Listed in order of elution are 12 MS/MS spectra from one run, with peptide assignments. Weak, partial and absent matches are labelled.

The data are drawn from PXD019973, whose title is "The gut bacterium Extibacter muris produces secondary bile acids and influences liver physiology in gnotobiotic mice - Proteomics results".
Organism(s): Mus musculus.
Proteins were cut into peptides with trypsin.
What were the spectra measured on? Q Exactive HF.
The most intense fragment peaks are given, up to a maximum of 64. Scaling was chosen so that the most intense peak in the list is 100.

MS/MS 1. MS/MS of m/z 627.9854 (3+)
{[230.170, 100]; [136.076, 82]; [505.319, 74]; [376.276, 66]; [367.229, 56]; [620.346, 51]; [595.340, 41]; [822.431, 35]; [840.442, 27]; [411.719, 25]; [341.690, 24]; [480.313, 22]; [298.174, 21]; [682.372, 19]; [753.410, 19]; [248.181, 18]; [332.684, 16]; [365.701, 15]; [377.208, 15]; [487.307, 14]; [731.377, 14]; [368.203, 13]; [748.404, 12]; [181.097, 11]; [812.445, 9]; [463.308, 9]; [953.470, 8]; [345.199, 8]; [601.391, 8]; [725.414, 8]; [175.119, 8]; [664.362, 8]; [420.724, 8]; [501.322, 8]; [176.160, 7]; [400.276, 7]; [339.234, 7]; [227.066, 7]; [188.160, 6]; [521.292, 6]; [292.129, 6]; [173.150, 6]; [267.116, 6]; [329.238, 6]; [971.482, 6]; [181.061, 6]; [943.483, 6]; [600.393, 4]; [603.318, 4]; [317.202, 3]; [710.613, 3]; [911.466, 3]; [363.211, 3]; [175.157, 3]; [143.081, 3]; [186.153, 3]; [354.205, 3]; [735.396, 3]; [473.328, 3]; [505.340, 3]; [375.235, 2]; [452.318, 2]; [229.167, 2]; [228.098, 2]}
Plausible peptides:
1. (+229.16)-HIDSASMYQN(+0.98)EK(+229.16), probability 99%
Intensity explained: 83%
Residues whose order the peaks leave open: none
Peak labels:
376.276,y1
505.319,y2
620.346,y3
748.404,y4
911.466,y5
367.229,b1
480.313,b2
595.340,b3
298.174,b3(2+)
682.372,b4
341.690,b4(2+)
753.410,b5
377.208,b5(2+)
840.442,b6
420.724,b6(2+)
971.482,b7
487.307,y2-H2O
603.318,y3-NH3
731.377,y4-NH3
365.701,y4-H2O(2+)
664.362,b4-H2O
332.684,b4-H2O(2+)
735.396,b5-H2O
368.203,b5-H2O(2+)
822.431,b6-H2O
411.719,b6-H2O(2+)
953.470,b7-H2O
339.234,a1
452.318,a2
725.414,a5
812.445,a6
943.483,a7
292.129,internal-YQ
136.076,Imm-Y
230.170,intact tag

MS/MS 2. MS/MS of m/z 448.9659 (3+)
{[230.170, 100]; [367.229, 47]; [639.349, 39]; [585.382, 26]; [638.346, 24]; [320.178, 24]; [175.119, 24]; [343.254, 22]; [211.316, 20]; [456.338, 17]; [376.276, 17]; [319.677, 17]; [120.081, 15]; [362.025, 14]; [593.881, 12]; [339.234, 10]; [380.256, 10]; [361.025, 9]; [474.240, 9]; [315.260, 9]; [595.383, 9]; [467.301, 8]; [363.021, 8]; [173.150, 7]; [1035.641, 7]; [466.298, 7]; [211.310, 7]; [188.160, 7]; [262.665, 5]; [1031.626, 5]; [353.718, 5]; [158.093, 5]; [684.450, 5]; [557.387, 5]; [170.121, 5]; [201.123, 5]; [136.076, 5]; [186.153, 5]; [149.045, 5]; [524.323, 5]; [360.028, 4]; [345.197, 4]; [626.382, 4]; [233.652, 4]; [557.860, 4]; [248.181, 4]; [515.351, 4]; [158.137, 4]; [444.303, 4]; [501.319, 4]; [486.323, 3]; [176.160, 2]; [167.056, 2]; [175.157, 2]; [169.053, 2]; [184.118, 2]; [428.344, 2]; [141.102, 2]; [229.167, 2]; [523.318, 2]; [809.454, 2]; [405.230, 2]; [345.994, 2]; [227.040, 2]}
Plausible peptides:
1. (+229.16)-LLEVQK(+229.16)R selected as M+1, probability 95%
Intensity explained: 35%
Residues whose order the peaks leave open: Q5-K6
Peak labels:
175.119,y1
380.256,y4(2+)
501.319,y6(2+)
343.254,b1
456.338,b2
585.382,b3
684.450,b4
158.093,y1-NH3
515.351,y2-NH3
315.260,a1
428.344,a2
557.387,a3
230.170,intact tag

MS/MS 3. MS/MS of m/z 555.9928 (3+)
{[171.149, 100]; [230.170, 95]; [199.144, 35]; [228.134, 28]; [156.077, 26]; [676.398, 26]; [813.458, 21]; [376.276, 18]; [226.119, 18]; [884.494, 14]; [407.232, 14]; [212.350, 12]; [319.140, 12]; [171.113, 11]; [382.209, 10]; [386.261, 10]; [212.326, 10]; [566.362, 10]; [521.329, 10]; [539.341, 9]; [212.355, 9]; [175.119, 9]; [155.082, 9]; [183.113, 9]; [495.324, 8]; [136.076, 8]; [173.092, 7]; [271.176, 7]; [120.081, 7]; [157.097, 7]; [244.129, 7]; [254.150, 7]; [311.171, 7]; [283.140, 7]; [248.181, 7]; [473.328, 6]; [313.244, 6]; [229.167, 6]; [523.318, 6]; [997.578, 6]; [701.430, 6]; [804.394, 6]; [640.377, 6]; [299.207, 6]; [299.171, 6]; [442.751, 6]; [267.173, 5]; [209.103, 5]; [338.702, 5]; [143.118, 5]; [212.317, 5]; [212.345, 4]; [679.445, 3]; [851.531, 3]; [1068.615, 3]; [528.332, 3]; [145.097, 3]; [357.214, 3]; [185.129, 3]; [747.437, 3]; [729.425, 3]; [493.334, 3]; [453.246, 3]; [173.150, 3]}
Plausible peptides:
1. VVAGVATALAHK(+229.16)YH, probability 99%
Intensity explained: 61%
Residues whose order the peaks leave open: A3-T7
Peak labels:
156.077,y1
319.140,y2
676.398,y3
338.702,y3(2+)
813.458,y4
407.232,y4(2+)
884.494,y5
442.751,y5(2+)
997.578,y6
1068.615,y7
199.144,b2
747.437,b13-NH3(2+)
171.149,a2
226.119,internal-ATA-H2O
228.134,internal-VAG
244.129,internal-ATA
299.171,internal-AGVA
357.214,internal-ATAL
566.362,internal-AHK(+229.16)
679.445,internal-LAHK(+229.16)
729.425,internal-AHK(+229.16)Y
136.076,Imm-Y
230.170,intact tag

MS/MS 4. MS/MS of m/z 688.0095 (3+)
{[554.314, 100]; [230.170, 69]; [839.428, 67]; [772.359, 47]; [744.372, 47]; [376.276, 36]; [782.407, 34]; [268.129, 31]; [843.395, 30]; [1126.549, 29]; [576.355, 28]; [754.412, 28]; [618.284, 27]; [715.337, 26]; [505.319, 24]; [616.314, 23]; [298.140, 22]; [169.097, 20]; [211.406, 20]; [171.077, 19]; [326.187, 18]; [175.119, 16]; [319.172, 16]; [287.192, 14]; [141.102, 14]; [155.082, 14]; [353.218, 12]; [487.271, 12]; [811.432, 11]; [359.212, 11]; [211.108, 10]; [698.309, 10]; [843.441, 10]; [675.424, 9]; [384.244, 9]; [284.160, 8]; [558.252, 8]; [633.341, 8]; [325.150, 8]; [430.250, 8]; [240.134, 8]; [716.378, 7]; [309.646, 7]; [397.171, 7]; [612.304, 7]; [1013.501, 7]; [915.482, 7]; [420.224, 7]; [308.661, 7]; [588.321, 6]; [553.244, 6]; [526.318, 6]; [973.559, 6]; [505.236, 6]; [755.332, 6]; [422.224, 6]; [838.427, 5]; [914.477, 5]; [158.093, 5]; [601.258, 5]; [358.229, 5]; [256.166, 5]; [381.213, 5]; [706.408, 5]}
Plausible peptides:
1. (+229.16)-GPP(+15.99)GPMGPP(+15.99)GLAGPP(+15.99)GESGR, probability 70%
2. none of these, probability 30%
Peak labels:
175.119,y1
319.172,y3
505.236,y5
618.284,y6
309.646,y6(2+)
715.337,y7
772.359,y8
843.395,y9
1013.501,y11
1126.549,y12
612.304,y13(2+)
287.192,b1
384.244,b2
554.314,b4
782.407,b6
839.428,b7
158.093,y1-NH3
601.258,y6-NH3
698.309,y7-NH3
755.332,y8-NH3
526.318,a4
754.412,a6
811.432,a7
155.082,internal-GP
171.077,internal-P(+15.99)G
211.108,internal-PP(+15.99)
268.129,internal-PP(+15.99)G
284.160,internal-P(+15.99)GL
325.150,internal-GPP(+15.99)G
381.213,internal-PP(+15.99)GL
397.171,internal-PP(+15.99)GE
553.244,internal-PP(+15.99)GPMG
230.170,intact tag

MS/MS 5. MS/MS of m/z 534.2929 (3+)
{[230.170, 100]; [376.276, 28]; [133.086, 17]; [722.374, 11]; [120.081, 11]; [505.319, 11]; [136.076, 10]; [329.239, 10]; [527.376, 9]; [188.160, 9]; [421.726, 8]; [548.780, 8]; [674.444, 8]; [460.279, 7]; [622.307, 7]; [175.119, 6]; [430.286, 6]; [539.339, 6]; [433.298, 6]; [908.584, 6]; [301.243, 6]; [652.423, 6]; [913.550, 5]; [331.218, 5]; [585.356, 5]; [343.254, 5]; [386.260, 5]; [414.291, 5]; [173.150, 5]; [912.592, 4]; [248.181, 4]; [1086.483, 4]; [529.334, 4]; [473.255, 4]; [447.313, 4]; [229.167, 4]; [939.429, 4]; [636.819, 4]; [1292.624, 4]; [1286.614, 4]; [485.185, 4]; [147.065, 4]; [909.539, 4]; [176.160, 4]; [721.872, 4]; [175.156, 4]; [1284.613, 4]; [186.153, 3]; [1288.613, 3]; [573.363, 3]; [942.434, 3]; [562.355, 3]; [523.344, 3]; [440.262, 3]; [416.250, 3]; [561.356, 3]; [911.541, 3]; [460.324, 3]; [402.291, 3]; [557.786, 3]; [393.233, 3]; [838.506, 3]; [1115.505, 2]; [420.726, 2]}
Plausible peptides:
1. (+229.16)-VMIGESIDEK(+229.16) + a sodium ion in place of a proton (+21.982 Da) (site open), probability 90%
Peak labels:
376.276,y1
505.319,y2
636.819,y9(2+)
329.239,b1
460.279,b2
573.363,b3
301.243,a1
230.170,intact tag

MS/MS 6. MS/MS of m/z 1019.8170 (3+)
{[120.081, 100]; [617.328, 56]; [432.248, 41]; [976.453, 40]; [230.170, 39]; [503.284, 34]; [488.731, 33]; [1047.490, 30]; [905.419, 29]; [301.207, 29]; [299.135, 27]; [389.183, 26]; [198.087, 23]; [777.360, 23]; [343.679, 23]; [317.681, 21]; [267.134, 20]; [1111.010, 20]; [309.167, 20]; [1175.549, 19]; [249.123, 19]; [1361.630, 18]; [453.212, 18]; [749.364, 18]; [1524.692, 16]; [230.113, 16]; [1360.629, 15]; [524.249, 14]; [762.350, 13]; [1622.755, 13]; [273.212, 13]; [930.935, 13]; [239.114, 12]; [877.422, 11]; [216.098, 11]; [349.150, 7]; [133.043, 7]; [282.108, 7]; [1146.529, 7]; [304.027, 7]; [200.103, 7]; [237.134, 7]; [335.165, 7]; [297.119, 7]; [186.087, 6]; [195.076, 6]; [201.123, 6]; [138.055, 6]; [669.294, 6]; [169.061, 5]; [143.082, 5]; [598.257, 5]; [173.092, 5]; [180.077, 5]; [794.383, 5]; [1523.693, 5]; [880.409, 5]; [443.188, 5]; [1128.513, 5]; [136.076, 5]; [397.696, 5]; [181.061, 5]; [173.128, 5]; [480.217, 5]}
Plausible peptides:
1. (+229.16)-AMANC(+57.02)QAAQGQYVHTGSSGAAATQSLFT, probability 99%
Intensity explained: 68%
Specificity: one end was not made by the enzyme
Residues whose order the peaks leave open: G10-Q11, G16-L26, F27-T28
Peak labels:
267.134,y2
301.207,b1
432.248,b2
503.284,b3
617.328,b4
777.360,b5
905.419,b6
976.453,b7
1047.490,b8
1175.549,b9
1360.629,b11
1523.693,b12
1622.755,b13
880.409,b14(2+)
930.935,b15(2+)
249.123,y2-H2O
273.212,a1
749.364,a5
877.422,a6
143.082,internal-AA
173.092,internal-AT
173.128,internal-SL-CO
186.087,internal-AN
198.087,internal-QS-H2O
200.103,internal-QA
201.123,internal-SL
216.098,internal-QS
230.113,internal-TQ
237.134,internal-VH
239.114,internal-HT
349.150,internal-GQY
120.081,Imm-F
133.043,Imm-C(cam)
136.076,Imm-Y
230.170,intact tag
1361.630,b11 isotope

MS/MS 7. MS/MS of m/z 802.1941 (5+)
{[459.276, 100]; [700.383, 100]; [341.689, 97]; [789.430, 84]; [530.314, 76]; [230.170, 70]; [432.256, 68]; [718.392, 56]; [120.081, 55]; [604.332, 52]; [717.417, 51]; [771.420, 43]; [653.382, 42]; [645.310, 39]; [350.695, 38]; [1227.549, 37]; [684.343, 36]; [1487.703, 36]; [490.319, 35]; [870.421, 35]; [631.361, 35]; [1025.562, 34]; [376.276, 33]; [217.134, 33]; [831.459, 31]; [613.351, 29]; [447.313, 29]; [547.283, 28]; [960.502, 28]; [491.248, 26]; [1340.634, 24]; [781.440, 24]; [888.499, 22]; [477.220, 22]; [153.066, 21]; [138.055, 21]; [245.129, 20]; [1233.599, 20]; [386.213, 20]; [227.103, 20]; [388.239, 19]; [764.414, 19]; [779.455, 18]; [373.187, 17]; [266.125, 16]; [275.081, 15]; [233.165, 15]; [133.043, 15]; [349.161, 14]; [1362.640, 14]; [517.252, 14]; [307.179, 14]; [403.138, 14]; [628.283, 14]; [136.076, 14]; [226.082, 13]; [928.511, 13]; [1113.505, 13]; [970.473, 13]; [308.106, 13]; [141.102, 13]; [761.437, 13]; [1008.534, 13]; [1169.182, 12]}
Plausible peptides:
1. (+229.16)-SAAATSAVPAPNHQPEVFC(+57.02)NQIFINNEWHDAVSR, probability 90%
Intensity explained: 57%
Specificity: one end was not made by the enzyme
Residues whose order the peaks leave open: S1-A2, P9-I22, N26-E27, A31-R34
Peak labels:
432.256,y4
547.283,y5
684.343,y6
870.421,y7
1113.505,y9
1227.549,y10
1340.634,y11
1487.703,y12
388.239,b2
459.276,b3
530.314,b4
631.361,b5
718.392,b6
789.430,b7
888.499,b8
613.351,b5-H2O
700.383,b6-H2O
771.420,b7-H2O
761.437,a7
227.103,internal-PE
266.125,internal-HQ
275.081,internal-C(+57.02)N
308.106,internal-FC(+57.02)
349.161,internal-PNH
403.138,internal-C(+57.02)NQ
477.220,internal-PNHQ
517.252,internal-PAPNH
645.310,internal-PAPNHQ
120.081,Imm-F
133.043,Imm-C(cam)
230.170,intact tag

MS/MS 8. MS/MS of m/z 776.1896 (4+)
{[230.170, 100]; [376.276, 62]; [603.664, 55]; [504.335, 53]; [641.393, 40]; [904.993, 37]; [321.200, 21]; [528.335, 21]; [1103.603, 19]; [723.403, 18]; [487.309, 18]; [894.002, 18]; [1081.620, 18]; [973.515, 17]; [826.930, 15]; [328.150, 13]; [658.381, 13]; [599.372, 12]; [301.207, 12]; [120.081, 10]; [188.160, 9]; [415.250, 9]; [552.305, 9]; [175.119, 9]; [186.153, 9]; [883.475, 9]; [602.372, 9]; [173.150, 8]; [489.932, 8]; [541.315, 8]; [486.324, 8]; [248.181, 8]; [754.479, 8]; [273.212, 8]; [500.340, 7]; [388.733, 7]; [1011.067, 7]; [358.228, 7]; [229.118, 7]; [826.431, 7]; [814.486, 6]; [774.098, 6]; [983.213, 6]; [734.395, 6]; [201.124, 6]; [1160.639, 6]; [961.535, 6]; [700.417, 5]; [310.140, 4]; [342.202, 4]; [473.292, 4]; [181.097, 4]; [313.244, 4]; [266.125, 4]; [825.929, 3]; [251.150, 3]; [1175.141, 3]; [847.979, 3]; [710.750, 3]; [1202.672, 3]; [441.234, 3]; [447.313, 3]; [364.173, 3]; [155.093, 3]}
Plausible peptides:
1. (+229.16)-AGGLATTGDK(+229.16)DILDIVPTEIHQK(+229.16) and a sodium ion in place of a proton (+21.982 Da), position not fixed by the fragments, probability 90%
Peak labels:
376.276,y1
504.335,y2
641.393,y3
321.200,y3(2+)
754.479,y4
1081.620,y7
541.315,y7(2+)
301.207,b1
358.228,b2
415.250,b3
528.335,b4
599.372,b5
700.417,b6
973.515,b9
723.403,b11(2+)
904.993,b14(2+)
961.535,b15(2+)
1011.067,b16(2+)
486.324,y2-H2O
487.309,y2-NH3
273.212,a1
500.340,a4
201.124,internal-DI-CO
229.118,internal-DI
251.150,internal-IH
266.125,internal-HQ
310.140,internal-PTE-H2O
328.150,internal-PTE
342.202,internal-DIL
441.234,internal-PTEI
473.292,internal-DK(+229.16)
230.170,intact tag

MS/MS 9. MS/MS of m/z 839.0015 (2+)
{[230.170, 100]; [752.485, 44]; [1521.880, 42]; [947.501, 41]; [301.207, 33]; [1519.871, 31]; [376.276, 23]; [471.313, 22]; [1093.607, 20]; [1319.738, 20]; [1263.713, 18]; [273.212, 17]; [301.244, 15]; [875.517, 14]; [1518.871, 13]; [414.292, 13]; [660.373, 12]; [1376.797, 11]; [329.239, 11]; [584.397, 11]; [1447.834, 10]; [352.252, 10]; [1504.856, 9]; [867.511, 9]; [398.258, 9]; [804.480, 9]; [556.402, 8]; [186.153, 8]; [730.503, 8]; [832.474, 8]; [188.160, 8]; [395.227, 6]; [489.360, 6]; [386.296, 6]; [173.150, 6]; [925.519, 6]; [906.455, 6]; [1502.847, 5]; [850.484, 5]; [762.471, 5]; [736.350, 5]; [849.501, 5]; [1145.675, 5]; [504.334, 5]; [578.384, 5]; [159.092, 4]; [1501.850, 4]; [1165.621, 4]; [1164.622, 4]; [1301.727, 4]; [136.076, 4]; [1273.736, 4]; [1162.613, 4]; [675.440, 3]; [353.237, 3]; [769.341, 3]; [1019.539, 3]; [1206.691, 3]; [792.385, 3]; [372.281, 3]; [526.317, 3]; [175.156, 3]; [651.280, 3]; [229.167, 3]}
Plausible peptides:
1. (+229.16)-AIGLPEDLIQK(+229.16), carrying a sodium ion in place of a proton (+21.982 Da) at an undetermined site, probability 90%
Peak labels:
376.276,y1
504.334,y2
730.503,y4
1093.607,y7
1206.691,y8
1263.713,y9
1376.797,y10
301.207,b1
414.292,b2
471.313,b3
584.397,b4
832.474,b6
947.501,b7
1301.727,b10
273.212,a1
386.296,a2
556.402,a4
804.480,a6
1273.736,a10
230.170,intact tag

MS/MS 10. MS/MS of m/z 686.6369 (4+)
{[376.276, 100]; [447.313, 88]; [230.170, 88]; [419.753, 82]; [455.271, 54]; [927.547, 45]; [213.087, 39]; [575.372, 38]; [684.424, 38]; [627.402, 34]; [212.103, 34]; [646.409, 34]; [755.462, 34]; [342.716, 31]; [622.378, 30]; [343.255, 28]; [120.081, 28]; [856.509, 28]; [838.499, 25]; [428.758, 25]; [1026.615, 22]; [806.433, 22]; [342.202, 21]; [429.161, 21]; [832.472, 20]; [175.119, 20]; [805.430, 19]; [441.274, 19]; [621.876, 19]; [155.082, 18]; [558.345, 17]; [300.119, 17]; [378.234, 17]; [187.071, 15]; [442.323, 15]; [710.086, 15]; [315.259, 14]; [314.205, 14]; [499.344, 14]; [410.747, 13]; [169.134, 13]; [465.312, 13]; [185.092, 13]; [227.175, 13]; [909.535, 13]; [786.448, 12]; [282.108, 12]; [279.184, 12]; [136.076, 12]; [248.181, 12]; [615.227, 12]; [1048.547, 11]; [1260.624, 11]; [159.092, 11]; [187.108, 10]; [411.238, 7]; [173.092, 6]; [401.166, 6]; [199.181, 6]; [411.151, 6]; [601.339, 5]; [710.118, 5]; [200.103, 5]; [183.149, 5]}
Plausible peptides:
1. (+229.16)-LVGQGATAVLLDVPDSEGESQAK(+229.16) selected as M+1, probability 90%
Intensity explained: 50%
Residues whose order the peaks leave open: L10-S20
Peak labels:
376.276,y1
447.313,y2
575.372,y3
343.255,b1
442.323,b2
499.344,b3
627.402,b4
684.424,b5
755.462,b6
856.509,b7
927.547,b8
1026.615,b9
558.345,y3-NH3
838.499,b7-H2O
909.535,b8-H2O
315.259,a1
282.108,internal-PDS-H2O
300.119,internal-PDS
342.202,internal-LLD
429.161,internal-PDSE
441.274,internal-VLLD
615.227,internal-PDSEGE
230.170,intact tag

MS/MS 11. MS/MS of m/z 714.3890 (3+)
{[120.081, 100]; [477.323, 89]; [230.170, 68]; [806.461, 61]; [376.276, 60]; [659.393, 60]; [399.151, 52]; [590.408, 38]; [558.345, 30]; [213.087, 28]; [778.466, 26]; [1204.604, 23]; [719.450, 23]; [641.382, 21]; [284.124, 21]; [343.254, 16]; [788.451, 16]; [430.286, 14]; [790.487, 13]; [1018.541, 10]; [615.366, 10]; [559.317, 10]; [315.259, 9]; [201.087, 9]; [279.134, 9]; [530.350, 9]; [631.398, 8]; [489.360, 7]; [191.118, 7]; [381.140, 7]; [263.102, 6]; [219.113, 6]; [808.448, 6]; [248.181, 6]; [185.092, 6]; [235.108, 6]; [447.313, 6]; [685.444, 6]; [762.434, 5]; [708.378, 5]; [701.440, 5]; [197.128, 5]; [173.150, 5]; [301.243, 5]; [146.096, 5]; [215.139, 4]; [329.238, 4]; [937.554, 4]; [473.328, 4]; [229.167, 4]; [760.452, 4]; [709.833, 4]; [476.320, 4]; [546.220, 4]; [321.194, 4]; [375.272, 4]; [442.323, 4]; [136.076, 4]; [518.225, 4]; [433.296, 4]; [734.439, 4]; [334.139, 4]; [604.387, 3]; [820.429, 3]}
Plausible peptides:
1. (+229.16)-LSQTFPN(+0.98)ADFAEITK(+229.16), probability 98%
Intensity explained: 85%
Residues whose order the peaks leave open: P6-N7, A8-D9
Peak labels:
376.276,y1
477.323,y2
590.408,y3
719.450,y4
790.487,y5
937.554,y6
343.254,b1
430.286,b2
558.345,b3
659.393,b4
806.461,b5
1018.541,b7
1204.604,b9
701.440,y4-H2O
641.382,b4-H2O
788.451,b5-H2O
315.259,a1
530.350,a3
631.398,a4
778.466,a5
185.092,internal-PN(+0.98)-CO
191.118,internal-FA-CO
197.128,internal-IT-H2O
201.087,internal-AE
213.087,internal-PN(+0.98)
215.139,internal-IT
219.113,internal-FA
235.108,internal-DF-CO
263.102,internal-DF
284.124,internal-PN(+0.98)A
334.139,internal-ADF
399.151,internal-PN(+0.98)AD
546.220,internal-PN(+0.98)ADF
120.081,Imm-F
230.170,intact tag

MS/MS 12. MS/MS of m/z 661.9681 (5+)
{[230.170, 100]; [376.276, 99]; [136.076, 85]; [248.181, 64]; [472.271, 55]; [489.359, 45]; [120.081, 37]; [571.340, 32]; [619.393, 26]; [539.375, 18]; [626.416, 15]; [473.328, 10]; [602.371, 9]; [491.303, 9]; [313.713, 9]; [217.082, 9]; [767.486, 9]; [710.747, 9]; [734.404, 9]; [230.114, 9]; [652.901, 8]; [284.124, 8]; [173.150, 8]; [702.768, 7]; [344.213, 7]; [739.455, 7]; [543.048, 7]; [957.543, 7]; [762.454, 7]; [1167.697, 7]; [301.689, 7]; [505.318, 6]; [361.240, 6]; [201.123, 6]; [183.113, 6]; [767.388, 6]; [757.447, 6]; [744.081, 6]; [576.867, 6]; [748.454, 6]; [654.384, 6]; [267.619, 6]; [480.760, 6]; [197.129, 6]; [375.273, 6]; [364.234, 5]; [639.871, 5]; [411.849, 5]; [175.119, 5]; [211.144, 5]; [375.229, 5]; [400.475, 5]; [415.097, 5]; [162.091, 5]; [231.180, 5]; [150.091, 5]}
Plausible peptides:
1. (+229.16)-NQVYTQLSEVDQVK(+229.16)EDLTEHIK(+229.16) selected as M+2, probability 90%
Intensity explained: 55%
Residues whose order the peaks leave open: T5-E19
Peak labels:
376.276,y1
489.359,y2
626.416,y3
313.713,y3(2+)
344.213,b1
472.271,b2
571.340,b3
734.404,b4
183.113,internal-LS-H2O
201.123,internal-LS
217.082,internal-SE
230.114,internal-TQ
136.076,Imm-Y
230.170,intact tag